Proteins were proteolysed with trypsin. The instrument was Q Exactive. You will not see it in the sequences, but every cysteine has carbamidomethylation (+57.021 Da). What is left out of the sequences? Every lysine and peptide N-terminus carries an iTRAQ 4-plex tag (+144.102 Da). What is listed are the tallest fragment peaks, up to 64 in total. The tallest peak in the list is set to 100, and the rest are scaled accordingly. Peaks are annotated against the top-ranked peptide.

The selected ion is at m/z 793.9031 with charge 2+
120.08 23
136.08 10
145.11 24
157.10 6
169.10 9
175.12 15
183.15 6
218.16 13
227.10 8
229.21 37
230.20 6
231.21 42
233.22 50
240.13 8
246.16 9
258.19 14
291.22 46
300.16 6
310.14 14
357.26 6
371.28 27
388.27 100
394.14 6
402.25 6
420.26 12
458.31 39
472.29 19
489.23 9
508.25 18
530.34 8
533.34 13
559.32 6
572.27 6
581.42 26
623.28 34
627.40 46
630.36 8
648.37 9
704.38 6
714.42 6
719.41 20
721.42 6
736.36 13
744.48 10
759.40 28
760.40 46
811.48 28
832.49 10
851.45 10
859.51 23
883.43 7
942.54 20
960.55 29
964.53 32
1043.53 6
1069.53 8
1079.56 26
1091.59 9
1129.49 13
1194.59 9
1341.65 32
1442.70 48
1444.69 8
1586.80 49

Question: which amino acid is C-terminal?
The residue is arginine (R).

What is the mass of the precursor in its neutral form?
In daltons, 1585.792, from (m/z − 1.00728) × 2.

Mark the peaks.
y1+ +R	175.12
y4+ +LAV	458.31
y6+ +MD	704.38
y7+ +F	851.45
y8+ +L	964.53
y9+ +D	1079.56
y10+ +D	1194.59
y11+ +F	1341.65
b1+ +T	246.16
b3+ +FD	508.25
b4+ +D	623.28
b5+ +L	736.36
b6+ +F	883.43
b8+ +MD	1129.49
a1+	218.16
parent+	1586.80
internal DLA	300.16
internal FMD	394.14
immonium F	120.08
tag ion	145.11

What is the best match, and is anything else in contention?
TFDDLFMDLAVR
Match confidence: 99%

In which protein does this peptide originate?
Cell division protein ZipA (ESCNG_90049, A0AB74ESB7), residues 367 to 378; it is shared, with other genes numbering 1.

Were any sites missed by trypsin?
Missed sites: 0.

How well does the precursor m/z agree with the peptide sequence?
Error in ppm: -1.0 (calculated m/z 793.9039).

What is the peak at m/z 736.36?
The signal at m/z 736.36 corresponds to b5+, namely the first 5 residues (TFDDL), charge 1+.